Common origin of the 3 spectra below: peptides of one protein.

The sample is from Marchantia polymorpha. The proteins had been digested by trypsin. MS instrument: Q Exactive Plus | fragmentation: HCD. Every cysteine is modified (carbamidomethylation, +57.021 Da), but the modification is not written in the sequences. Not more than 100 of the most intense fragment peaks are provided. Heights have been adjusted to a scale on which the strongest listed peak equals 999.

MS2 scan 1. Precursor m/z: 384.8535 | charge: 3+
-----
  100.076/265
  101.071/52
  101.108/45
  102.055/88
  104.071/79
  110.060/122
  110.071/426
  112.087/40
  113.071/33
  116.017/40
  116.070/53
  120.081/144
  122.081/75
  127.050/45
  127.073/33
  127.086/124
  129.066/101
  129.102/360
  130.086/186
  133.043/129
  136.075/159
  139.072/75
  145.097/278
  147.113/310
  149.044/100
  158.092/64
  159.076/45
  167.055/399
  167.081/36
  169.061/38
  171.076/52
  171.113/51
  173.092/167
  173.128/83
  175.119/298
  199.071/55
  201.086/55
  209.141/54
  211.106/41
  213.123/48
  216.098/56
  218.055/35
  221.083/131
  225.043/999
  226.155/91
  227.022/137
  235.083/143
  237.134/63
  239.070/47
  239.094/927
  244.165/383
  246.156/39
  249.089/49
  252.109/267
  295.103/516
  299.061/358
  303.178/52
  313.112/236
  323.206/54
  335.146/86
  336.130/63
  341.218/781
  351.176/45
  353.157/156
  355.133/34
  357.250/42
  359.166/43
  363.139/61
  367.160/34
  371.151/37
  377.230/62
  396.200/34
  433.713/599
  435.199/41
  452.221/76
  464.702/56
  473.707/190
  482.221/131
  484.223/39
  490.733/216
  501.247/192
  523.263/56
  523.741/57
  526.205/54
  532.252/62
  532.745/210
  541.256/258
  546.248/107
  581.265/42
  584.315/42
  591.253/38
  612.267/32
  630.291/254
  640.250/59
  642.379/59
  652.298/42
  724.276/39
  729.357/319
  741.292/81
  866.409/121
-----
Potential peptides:
- ATNHVECPPK - 99%
Annotation:
101.108 Imm-K
102.055 Imm-E
110.071 Imm-H
129.102 y1-H2O
130.086 y1-NH3
133.043 Imm-C(cam)
145.097 a2
147.113 y1
171.113 y3(2+)
173.092 b2
226.155 y2-H2O
244.165 y2
323.206 y3-H2O
335.146 int TNH-H2O
341.218 y3
351.176 int NHV
353.157 int TNH
433.713 y7(2+)
452.221 int TNHV
482.221 y8-NH3(2+)
484.223 y4-NH3
490.733 y8(2+)
501.247 y4
523.263 b5
526.205 int HVEC
532.252 y9-H2O(2+)
532.745 y9-NH3(2+)
541.256 y9(2+)
630.291 y5
652.298 b6
729.357 y6
866.409 y7

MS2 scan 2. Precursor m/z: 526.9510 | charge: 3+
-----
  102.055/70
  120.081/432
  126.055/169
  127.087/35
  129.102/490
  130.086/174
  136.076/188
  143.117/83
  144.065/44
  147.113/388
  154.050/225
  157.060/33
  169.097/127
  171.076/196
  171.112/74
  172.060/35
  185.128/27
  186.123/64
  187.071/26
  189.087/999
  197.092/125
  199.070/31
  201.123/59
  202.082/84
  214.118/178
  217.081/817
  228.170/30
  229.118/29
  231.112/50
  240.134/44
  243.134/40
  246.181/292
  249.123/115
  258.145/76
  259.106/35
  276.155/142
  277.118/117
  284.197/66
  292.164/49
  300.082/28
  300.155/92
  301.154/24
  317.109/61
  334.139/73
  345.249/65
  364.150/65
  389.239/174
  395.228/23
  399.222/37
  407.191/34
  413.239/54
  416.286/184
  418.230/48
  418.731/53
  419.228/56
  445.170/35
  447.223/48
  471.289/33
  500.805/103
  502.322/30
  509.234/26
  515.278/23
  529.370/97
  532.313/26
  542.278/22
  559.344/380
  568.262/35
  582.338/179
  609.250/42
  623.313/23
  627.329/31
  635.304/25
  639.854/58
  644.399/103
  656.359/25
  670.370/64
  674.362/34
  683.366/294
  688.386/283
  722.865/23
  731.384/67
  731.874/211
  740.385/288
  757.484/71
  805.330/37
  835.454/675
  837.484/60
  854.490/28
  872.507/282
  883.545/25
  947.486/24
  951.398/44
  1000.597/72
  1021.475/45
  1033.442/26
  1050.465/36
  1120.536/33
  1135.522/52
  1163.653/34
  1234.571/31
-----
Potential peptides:
- VNSDYKDLDIAVVK - 99%
Annotation:
129.102 y1-H2O
130.086 y1-NH3
136.076 Imm-Y
147.113 y1
186.123 a2
197.092 b2-NH3
214.118 b2
228.170 y2-H2O
246.181 y2
284.197 int IAV
300.155 int DIA
301.154 b3
317.109 int NSD
345.249 y3
399.222 int DIAV
407.191 int DYK
413.239 int LDIA
416.286 y4
500.805 y9(2+)
529.370 y5
582.338 y10(2+)
639.854 y11(2+)
644.399 y6
674.362 y12-H2O(2+)
683.366 y12(2+)
731.384 y13-H2O(2+)
731.874 y13-NH3(2+)
740.385 y13(2+)
757.484 y7
805.330 b7-NH3
854.490 y8-H2O
872.507 y8
1000.597 y9
1033.442 b9-NH3
1050.465 b9
1163.653 y10
Probable second peptide in the scan: SEFEGLLEK (2+, m/z 526.27): b2 217.081, y2 276.155, b3 364.150, y3 389.239, y4 502.322, y5 559.344, y6 688.386, y7 835.454

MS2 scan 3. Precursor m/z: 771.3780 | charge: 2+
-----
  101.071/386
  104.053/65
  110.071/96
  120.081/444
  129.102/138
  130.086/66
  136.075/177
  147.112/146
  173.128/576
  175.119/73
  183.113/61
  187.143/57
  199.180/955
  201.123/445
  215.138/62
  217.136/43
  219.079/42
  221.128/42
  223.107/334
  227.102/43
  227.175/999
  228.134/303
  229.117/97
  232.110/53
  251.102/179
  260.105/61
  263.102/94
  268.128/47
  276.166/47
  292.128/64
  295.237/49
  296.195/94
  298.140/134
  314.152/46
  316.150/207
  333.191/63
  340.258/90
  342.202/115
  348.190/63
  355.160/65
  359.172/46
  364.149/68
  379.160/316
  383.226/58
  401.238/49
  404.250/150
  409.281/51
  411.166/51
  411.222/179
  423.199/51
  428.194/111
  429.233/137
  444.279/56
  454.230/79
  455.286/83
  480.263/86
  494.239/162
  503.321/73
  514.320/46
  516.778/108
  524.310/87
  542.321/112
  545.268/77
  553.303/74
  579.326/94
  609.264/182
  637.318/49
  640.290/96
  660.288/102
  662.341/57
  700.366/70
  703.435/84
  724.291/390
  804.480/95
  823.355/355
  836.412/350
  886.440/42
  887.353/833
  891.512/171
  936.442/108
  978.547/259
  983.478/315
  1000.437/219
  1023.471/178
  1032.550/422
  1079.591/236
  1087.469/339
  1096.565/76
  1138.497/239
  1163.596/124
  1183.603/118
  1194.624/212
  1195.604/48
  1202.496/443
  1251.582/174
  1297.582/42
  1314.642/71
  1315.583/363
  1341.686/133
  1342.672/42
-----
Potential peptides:
- LLLDSLYDDAM[+15.9949]TR - 99%
Annotation:
104.053 Imm-M
136.075 Imm-Y
175.119 y1
199.180 a2
227.175 b2
276.166 y2
298.140 int LDS-H2O
316.150 int LDS
340.258 b3
342.202 int LLD
423.199 y3
429.233 int LLDS
455.286 b4
494.239 y4
514.320 a5
524.310 b5-H2O
542.321 b5
545.268 y5-CH4SO
609.264 y5
660.288 y6-CH4SO
724.291 y6
823.355 y7-CH4SO
887.353 y7
936.442 y8-CH4SO
1000.437 y8
1023.471 y9-CH4SO
1087.469 y9
1138.497 y10-CH4SO
1202.496 y10
1251.582 y11-CH4SO
1315.583 y11

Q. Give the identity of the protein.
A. ENTH domain-containing protein (AXG93_3524s1160, A0A176WT54).

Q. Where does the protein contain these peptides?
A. VNSDYKDLDIAVVK (257-270), ATNHVECPPK (271-280), LLLDSLYDDAMTR (713-725).

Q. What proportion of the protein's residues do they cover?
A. 4% of the sequence (37 out of 844 residues).